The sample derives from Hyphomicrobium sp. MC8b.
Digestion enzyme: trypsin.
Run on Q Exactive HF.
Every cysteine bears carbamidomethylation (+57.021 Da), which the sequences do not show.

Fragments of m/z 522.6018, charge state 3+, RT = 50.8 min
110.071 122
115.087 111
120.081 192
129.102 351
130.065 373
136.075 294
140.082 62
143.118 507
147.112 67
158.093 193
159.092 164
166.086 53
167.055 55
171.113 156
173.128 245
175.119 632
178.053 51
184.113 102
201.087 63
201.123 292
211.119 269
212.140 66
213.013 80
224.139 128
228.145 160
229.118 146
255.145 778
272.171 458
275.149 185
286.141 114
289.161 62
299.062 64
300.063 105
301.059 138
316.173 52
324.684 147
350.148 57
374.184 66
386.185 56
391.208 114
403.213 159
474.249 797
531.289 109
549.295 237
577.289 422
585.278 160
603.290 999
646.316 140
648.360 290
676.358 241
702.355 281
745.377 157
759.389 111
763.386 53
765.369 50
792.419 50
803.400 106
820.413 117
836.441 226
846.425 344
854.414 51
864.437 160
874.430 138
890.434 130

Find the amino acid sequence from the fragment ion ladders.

The neutral mass is 1564.784 Da for the 3+ precursor at m/z 522.6018.

y series from the C-terminal end, starting value H2O + H+ (19.018):
y1 175.119: +156.101 = R
y2 272.171: +97.052 = P
y3 403.213: +131.042 = M
y4 474.249: +71.036 = A
y5 603.290: +129.041 = E
y6 702.355: +99.065 = V
y7 803.400: +101.045 = T
y8 890.434: +87.034 = S
Interval from the last y ion to the full peptide (MH+): 675.36 = unidentified residues

Beginning at a proton (1.007), read the b ions from the N-terminus:
b2 228.145: +227.138 = a gap, perhaps A + R, or L/I + N, or Q + V
b3 391.208: +163.063 = Y
b4 577.289: +186.081 = W
b5 676.358: +99.069 = V
b6 763.386: +87.028 = S
b7 864.437: +101.051 = T

Sequence with mass gaps: (227.138 Da)YWVSTVEAMPR.

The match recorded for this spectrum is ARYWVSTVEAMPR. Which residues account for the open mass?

AR accounts for the 227.138 gap (calc. 227.138).
Whole peptide: calculated 1564.782 Da, measured 1564.784.

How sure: very high, 99%
What each peak is:
m/z 136.075: imm Y
m/z 158.093: y1-NH3
m/z 159.092: imm W
m/z 173.128: TV-CO internal
m/z 175.119: y1
m/z 201.087: EA internal
m/z 201.123: TV internal
m/z 211.119: b2-NH3
m/z 228.145: b2
m/z 229.118: y4-NH3++
m/z 255.145: y2-NH3
m/z 272.171: y2
m/z 350.148: YW internal
m/z 374.184: b3-NH3
m/z 386.185: y3-NH3
m/z 391.208: b3
m/z 403.213: y3
m/z 474.249: y4
m/z 549.295: a4
m/z 577.289: b4
m/z 585.278: y5-H2O
m/z 603.290: y5
m/z 648.360: a5
m/z 676.358: b5
m/z 702.355: y6
m/z 745.377: b6-H2O
m/z 763.386: b6
m/z 803.400: y7
m/z 836.441: a7
m/z 846.425: b7-H2O
m/z 864.437: b7
m/z 890.434: y8